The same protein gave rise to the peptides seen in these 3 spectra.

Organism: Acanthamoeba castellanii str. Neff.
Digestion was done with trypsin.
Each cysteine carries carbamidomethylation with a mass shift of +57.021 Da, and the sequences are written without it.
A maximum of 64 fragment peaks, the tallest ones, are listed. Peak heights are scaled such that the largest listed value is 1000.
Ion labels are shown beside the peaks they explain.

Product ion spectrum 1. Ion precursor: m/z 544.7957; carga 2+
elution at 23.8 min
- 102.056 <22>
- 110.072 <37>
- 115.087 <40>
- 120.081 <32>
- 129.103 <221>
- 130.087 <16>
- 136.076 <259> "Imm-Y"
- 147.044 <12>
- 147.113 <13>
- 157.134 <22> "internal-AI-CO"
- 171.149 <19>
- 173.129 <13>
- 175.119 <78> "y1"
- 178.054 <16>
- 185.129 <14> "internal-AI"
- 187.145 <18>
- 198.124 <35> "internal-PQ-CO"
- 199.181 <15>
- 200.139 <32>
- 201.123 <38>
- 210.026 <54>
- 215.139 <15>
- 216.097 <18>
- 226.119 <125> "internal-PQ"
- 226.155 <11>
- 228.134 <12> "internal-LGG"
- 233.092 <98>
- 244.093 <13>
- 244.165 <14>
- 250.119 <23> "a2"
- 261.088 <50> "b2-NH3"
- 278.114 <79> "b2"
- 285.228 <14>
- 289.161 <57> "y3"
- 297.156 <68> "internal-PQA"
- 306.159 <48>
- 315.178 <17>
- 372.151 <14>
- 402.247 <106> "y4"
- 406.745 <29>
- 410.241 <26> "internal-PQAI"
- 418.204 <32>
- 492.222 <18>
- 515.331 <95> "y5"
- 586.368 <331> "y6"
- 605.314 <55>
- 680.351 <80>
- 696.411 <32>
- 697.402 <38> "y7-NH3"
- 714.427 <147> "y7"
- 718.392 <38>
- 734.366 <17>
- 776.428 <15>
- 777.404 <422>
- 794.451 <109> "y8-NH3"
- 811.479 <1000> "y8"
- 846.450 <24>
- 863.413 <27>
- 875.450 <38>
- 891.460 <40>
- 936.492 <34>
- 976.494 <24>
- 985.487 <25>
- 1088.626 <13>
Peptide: YNPQAILGGR, near certain, 99%

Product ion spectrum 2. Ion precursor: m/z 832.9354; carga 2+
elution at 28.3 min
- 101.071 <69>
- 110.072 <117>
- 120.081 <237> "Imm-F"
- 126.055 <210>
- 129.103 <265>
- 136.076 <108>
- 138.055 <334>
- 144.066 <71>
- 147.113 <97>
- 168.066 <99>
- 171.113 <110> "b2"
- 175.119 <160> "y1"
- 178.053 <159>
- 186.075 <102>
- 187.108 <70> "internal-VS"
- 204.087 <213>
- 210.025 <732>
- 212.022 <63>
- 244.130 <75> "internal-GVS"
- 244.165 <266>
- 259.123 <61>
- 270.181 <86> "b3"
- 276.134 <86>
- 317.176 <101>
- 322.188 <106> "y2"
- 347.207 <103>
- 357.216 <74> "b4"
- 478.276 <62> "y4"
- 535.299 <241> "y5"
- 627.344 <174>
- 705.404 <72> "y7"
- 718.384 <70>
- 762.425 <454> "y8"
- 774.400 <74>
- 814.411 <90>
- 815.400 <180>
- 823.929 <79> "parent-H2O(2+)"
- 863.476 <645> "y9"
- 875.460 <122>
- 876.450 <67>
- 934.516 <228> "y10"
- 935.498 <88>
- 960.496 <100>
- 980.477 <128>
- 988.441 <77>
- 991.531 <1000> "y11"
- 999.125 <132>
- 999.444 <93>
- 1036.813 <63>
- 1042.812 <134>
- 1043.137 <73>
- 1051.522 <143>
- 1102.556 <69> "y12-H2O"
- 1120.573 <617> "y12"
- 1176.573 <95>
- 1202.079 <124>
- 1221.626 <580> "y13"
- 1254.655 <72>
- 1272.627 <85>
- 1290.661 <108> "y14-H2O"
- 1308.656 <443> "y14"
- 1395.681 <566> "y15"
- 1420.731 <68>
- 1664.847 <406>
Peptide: LGVSSTEGATGGIGGVFR, near certain, 99%

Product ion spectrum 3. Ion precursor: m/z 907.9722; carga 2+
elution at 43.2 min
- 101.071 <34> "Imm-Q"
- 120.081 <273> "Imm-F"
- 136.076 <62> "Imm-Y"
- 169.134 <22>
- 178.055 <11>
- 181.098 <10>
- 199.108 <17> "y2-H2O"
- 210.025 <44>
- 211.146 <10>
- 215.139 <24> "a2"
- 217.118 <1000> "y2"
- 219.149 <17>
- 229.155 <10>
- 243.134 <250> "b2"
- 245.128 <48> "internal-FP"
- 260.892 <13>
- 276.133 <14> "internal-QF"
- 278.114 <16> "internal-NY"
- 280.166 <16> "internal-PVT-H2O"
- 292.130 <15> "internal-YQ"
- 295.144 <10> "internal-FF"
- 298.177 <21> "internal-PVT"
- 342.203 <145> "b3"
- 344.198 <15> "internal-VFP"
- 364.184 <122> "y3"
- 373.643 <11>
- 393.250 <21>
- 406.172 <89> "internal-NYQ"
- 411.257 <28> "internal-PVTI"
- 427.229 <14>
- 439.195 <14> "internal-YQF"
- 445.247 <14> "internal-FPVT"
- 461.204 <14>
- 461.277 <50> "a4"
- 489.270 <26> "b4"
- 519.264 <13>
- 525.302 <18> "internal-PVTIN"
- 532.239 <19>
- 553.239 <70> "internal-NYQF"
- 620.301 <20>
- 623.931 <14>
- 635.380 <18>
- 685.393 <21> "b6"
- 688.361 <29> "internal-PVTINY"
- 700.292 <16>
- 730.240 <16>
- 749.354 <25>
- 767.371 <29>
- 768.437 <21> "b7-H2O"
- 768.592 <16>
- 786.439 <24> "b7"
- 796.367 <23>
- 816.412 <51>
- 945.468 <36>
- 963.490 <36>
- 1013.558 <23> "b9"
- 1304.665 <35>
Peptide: LEVFPVTINYQFFPT, near certain, 99%

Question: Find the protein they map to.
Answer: Uncharacterized protein (ACA1_145900, L8GDY5).

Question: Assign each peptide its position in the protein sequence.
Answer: YNPQAILGGR (838-847), LEVFPVTINYQFFPT (1005-1019), LGVSSTEGATGGIGGVFR (1037-1054).

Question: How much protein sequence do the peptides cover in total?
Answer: The peptides cover 43 of the 1101 residues, i.e. 4%.